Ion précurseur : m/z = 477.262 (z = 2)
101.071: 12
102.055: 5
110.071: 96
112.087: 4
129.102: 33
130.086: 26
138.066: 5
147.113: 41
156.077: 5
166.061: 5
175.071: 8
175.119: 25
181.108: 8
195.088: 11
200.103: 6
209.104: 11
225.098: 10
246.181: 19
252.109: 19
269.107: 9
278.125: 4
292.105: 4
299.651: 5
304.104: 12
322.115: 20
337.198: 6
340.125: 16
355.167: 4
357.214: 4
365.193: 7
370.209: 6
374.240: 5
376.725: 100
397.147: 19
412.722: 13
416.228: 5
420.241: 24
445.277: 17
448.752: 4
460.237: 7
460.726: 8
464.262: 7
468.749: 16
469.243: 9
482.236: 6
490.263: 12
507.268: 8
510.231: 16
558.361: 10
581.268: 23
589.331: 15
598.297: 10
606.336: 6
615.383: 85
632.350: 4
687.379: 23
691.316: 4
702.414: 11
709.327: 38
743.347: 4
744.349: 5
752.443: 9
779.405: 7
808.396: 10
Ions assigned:
147.113: y1
374.240: y3
589.331: y5
702.414: y6
195.088: b2
252.109: b3
365.193: b4
129.102: y1-H2O
130.086: y1-NH3
357.214: y3-NH3
337.198: a4
468.749: precursor-NH3++
110.071: imm H
Best candidate: HGGITNLNK (almost certain)
Mods: none | Formula: C40H68N14O13 | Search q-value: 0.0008 | Stretches of unproven order: H1-G2, T5-N6, L7-N8
Likely interfering peptide: DSHGIAQVK, charge 2, m/z 477.75; its peaks: y2 246.181, b3 340.125, b4 397.147, y4 445.277, b5 510.231, y5 558.361, b6 581.268, y6 615.383, b7 709.327, y7 752.443, b8 808.396

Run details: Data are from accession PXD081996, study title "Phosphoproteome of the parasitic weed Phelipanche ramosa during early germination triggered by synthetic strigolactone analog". The sample: organism: Phelipanche ramosa; material: seeds. The digestion used trypsin. Spectra were recorded on Orbitrap Exploris 240 using HCD fragmentation.